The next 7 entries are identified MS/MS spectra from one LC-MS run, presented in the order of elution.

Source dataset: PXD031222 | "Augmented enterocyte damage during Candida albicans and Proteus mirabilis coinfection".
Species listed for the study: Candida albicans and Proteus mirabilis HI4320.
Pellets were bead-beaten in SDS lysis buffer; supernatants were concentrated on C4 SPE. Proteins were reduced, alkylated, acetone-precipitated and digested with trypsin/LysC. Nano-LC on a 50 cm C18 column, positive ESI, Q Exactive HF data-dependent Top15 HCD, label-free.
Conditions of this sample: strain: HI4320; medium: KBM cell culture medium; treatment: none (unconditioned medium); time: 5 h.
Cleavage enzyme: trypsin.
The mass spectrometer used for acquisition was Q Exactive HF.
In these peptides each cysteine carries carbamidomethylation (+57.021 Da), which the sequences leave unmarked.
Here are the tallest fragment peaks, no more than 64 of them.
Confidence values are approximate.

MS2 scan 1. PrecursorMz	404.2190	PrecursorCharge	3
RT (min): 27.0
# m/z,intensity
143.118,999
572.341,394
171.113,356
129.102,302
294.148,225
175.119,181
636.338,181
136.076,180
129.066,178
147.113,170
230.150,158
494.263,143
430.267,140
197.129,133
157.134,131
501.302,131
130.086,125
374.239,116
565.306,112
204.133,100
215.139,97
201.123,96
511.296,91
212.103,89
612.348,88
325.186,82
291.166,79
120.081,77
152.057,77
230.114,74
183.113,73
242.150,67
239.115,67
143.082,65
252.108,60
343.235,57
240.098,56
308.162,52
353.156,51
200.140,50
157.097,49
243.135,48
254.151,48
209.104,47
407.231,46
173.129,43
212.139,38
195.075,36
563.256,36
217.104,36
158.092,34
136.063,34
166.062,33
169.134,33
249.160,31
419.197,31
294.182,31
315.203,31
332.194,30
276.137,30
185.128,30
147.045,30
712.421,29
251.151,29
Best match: EQLEVTHNLK 90%
Theoretical neutral mass: 1209.6354 Da
Bonds covered: 4 of 9
Matched peaks: y1-H2O at 129.102 | y1-NH3 at 130.086 | y1 at 147.113 | a2 at 230.114 | b2-H2O at 240.098 | y3 at 374.239 | y4-NH3 at 494.263 | y4 at 511.296 | y5 at 612.348

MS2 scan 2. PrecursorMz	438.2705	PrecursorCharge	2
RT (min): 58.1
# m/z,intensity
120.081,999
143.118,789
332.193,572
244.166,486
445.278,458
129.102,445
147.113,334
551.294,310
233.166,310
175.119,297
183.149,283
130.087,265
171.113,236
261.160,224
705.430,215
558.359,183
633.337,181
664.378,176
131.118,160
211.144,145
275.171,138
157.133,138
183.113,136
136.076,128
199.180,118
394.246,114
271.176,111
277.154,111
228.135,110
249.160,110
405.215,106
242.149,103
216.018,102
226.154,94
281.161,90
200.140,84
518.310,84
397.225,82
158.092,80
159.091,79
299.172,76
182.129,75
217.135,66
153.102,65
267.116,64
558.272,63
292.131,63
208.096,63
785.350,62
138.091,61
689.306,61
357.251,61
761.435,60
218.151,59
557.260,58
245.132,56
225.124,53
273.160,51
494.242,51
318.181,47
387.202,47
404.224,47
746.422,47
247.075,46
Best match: AVFLIGGAK 99%
Theoretical neutral mass: 874.5276 Da
Bonds covered: 7 of 8
Matched peaks: imm. F at 120.081 | y1-H2O at 129.102 | y1-NH3 at 130.087 | a2 at 143.118 | y1 at 147.113 | b2-H2O at 153.102 | b2 at 171.113 | y2-H2O at 200.140 | y2 at 218.151 | int(IGG) at 228.135 | int(FL-CO) at 233.166 | int(FL) at 261.160 | y3 at 275.171 | int(IGGA) at 299.172 | b3 at 318.181 | y4 at 332.193 | y5 at 445.278 | y6 at 558.359 | y7 at 705.430

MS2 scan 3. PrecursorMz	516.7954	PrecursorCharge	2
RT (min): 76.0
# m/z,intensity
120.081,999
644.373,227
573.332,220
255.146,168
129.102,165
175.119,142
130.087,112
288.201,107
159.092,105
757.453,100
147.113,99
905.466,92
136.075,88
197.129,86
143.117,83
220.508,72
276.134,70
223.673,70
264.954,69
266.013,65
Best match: AGFLASITPR 90%
Theoretical neutral mass: 1031.5764 Da
Bonds covered: 4 of 9
Matched peaks: imm. F at 120.081 | y1 at 175.119 | y2-NH3 at 255.146 | b3 at 276.134 | y5 at 573.332 | y6 at 644.373 | y7 at 757.453

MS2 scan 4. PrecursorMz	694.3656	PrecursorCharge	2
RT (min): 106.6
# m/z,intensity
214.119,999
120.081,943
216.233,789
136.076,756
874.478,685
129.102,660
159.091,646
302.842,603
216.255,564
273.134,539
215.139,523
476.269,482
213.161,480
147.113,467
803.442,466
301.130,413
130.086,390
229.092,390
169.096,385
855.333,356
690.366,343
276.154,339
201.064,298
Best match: VNNWALVDSLEK 99%
Theoretical neutral mass: 1386.7143 Da
Bonds covered: 7 of 11
Matched peaks: y1-H2O at 129.102 | y1-NH3 at 130.086 | y1 at 147.113 | imm. W at 159.091 | b2 at 214.119 | y2 at 276.154 | y4 at 476.269 | y6 at 690.366 | y7 at 803.442 | y8 at 874.478

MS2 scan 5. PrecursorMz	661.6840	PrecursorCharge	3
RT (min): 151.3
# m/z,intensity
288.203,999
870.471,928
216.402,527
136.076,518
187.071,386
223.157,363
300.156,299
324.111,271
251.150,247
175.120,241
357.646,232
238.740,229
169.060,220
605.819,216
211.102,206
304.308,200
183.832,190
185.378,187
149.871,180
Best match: EGLVYGMLHLPIEQDIR 90%
Theoretical neutral mass: 1982.0295 Da
Bonds covered: 6 of 16
Matched peaks: imm. Y at 136.076 | b2-H2O at 169.060 | y1 at 175.120 | b2 at 187.071 | int(LH-CO) at 223.157 | int(LH) at 251.150 | y2 at 288.203 | b3 at 300.156 | b11^2 at 605.819 | y7 at 870.471

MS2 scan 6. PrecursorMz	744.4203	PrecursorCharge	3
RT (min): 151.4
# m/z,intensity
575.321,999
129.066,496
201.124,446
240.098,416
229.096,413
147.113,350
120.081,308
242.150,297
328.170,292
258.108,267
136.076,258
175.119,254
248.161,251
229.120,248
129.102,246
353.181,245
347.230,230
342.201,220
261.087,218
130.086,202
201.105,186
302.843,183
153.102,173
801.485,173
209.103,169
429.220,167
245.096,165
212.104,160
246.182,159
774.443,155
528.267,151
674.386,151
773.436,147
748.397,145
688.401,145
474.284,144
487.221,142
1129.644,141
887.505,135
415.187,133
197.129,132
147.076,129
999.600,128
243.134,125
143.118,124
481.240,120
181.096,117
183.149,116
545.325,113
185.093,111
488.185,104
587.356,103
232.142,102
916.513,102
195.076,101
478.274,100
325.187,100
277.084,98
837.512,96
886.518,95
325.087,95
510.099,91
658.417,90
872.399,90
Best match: EQLQIAHPSLVVELVPMVTK 90%
Theoretical neutral mass: 2230.2395 Da
Bonds covered: 8 of 19
Matched peaks: y1-H2O at 129.102 | y1-NH3 at 130.086 | y1 at 147.113 | b2-H2O at 240.098 | y2 at 248.161 | b2 at 258.108 | int(VPM) at 328.170 | int(VEL) at 342.201 | y3 at 347.230 | b3-H2O at 353.181 | int(PMVT) at 429.220 | y4 at 478.274 | b4-H2O at 481.240 | y5 at 575.321 | y6 at 674.386 | y8 at 916.513

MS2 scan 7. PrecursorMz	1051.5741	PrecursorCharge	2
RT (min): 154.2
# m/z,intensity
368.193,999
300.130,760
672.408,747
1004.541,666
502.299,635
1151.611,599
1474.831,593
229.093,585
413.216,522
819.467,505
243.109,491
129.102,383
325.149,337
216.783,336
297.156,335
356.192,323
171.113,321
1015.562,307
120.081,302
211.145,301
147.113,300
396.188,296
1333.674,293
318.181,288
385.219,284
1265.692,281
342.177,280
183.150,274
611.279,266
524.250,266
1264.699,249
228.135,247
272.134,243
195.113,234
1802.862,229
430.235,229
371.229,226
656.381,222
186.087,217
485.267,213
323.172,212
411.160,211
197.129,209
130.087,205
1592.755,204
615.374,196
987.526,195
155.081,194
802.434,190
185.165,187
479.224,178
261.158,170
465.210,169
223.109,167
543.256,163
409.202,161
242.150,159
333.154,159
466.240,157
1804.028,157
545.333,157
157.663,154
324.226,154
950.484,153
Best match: LGGNAQSPLLFGQFGINQLK 99%
Theoretical neutral mass: 2101.1320 Da
Bonds covered: 13 of 19
Matched peaks: imm. F at 120.081 | y1-H2O at 129.102 | y1-NH3 at 130.087 | y1 at 147.113 | b2 at 171.113 | int(PL-CO) at 183.150 | int(NA) at 186.087 | int(PL) at 211.145 | b3 at 228.135 | int(GGN) at 229.093 | int(QL) at 242.150 | int(NQ) at 243.109 | int(LF) at 261.158 | int(GGNA) at 300.130 | int(LFG) at 318.181 | int(PLL) at 324.226 | b4-NH3 at 325.149 | int(FGQ) at 333.154 | b4 at 342.177 | int(INQ) at 356.192 | y3-NH3 at 371.229 | a5 at 385.219 | b5-NH3 at 396.188 | b5 at 413.216 | y4-NH3 at 485.267 | y4 at 502.299 | b6-NH3 at 524.250 | b7-NH3 at 611.279 | y5 at 615.374 | int(PLLFGQ) at 656.381 | y6 at 672.408 | y7-NH3 at 802.434 | y7 at 819.467 | y9-NH3 at 987.526 | y9 at 1004.541 | y10 at 1151.611 | y11 at 1264.699 | y11 M+1 at 1265.692 | y13 at 1474.831